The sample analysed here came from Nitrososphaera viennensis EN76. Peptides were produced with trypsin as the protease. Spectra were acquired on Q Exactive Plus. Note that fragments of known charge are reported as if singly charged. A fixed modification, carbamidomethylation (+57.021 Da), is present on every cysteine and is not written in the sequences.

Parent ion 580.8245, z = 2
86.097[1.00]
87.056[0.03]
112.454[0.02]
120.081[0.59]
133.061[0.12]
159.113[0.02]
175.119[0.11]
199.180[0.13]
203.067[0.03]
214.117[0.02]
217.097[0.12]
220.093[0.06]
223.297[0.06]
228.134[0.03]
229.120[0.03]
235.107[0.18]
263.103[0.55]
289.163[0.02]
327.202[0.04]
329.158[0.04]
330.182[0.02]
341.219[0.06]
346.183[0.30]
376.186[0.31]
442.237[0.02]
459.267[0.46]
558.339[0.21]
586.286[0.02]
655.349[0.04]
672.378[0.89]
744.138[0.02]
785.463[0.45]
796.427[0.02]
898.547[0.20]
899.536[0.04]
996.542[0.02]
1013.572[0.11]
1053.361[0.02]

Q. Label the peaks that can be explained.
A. y1+ = 175.119 | y2+ = 289.163 | y3+ = 346.183 | y4+ = 459.267 | y5+ = 558.339 | y6+ = 672.378 | y7+ = 785.463 | y8+ = 898.547 | y9+ = 1013.572 | b2+ = 263.103 | b3+ = 376.186 | y3-NH3+ = 329.158 | y4-NH3+ = 442.237 | y6-NH3+ = 655.349 | y9-NH3+ = 996.542 | b5-NH3+ = 586.286 | a2+ = 235.107 | int. NV = 214.117 | int. LN = 228.134 | int. DL = 229.120 | int. LNV = 327.202 | int. LLN = 341.219 | imm(L/I) = 86.097 | imm(N) = 87.056 | imm(F) = 120.081

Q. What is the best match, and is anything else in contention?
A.
#1 FDLLNVIGNR, probability 0.99

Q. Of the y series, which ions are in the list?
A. y1, y2, y3, y4, y5, y6, y7, y8 and y9.

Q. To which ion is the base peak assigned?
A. At m/z 86.097: imm(L/I), corresponding to the immonium ion of leucine or isoleucine.

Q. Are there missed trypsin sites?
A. Zero missed sites.

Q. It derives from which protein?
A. Uncharacterized protein (NVIE_028990, A0A060HPW6), residues 135 to 144.